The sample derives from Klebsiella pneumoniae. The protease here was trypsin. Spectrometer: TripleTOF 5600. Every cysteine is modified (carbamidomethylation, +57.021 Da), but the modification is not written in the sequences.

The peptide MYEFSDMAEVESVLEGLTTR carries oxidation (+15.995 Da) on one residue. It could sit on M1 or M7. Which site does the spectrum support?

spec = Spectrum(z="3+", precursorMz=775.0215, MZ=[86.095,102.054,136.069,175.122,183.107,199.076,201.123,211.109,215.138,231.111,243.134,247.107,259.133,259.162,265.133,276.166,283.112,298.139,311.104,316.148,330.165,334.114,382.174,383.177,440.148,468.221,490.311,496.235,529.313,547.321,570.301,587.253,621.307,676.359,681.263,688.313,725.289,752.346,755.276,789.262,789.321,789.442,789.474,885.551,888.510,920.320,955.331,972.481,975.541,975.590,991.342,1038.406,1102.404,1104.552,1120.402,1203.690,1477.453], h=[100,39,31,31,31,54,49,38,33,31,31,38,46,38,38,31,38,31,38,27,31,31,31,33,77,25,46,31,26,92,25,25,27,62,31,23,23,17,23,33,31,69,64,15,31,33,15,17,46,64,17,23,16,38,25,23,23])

Placement on M1 fits b2 at 311.104, b3 at 440.148 and b6 at 789.262; placement on M7 does not. The modification sits at M1, so the peptide is M[+15.9949]YEFSDMAEVESVLEGLTTR.

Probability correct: 0.99
What each peak is: 175.122: y1; 276.166: y2; 547.321: y5; 676.359: y6; 789.442: y7; 888.510: y8; 975.541: y9; 311.104: b2; 440.148: b3; 789.262: b6; 920.320: b7; 991.342: b8; 1120.402: b9; 529.313: y5-H2O; 330.165: y6-NH3 2+; 247.107: b2-CH4SO; 1102.404: b9-H2O; 283.112: a2; 298.139: int(VES-H2O); 316.148: int(VES); 86.095: imm. L/I; 102.054: imm. E